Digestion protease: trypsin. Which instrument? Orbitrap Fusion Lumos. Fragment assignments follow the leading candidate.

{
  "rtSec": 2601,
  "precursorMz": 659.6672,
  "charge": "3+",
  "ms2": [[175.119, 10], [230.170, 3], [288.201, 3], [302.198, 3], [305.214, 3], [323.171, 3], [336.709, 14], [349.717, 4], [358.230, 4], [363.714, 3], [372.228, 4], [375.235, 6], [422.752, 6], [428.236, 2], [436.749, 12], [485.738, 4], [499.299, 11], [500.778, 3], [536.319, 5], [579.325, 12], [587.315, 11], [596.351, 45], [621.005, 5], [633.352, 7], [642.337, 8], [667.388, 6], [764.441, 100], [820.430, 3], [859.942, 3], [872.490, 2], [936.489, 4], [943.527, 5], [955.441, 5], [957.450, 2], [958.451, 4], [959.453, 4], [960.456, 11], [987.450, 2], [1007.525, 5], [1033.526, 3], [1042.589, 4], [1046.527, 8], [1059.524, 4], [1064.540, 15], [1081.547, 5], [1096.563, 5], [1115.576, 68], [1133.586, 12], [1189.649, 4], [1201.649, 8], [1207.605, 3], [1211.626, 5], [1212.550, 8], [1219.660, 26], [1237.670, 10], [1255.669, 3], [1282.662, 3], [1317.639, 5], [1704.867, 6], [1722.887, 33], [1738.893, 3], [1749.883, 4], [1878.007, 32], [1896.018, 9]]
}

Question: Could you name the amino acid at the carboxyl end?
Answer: Arginine (R).

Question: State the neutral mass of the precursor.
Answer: 1975.980 Da, from (m/z − 1.00728) × 3.

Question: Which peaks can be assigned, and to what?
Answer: y1 = 175.119, y5 = 499.299, y6 = 596.351, y7 = 667.388, y8 = 764.441, y10 = 936.489, y11 = 1007.525, y13 = 1207.605, b3(2+) = 302.198, b6(2+) = 485.738, y6-17 = 579.325, b4-98(2+) = 336.709, b5-98(2+) = 372.228, b6-98 = 872.490, b6-98(2+) = 436.749, b7-98 = 943.527, b8-98(2+) = 500.778, b9-98 = 1115.576, b11-98(2+) = 642.337, int. APPG = 323.171, intact tag = 305.214

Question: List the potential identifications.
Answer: [TMTpro]-RAAS[Phospho]AEAGDPAPPGAVR, probability 99%

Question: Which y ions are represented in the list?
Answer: y1, y5, y6, y7, y8, y10, y11 and y13.

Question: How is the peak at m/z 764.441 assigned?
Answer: The annotation at m/z 764.441 is y8, which stands for the last 8 residues (PAPPGAVR), charge 1+.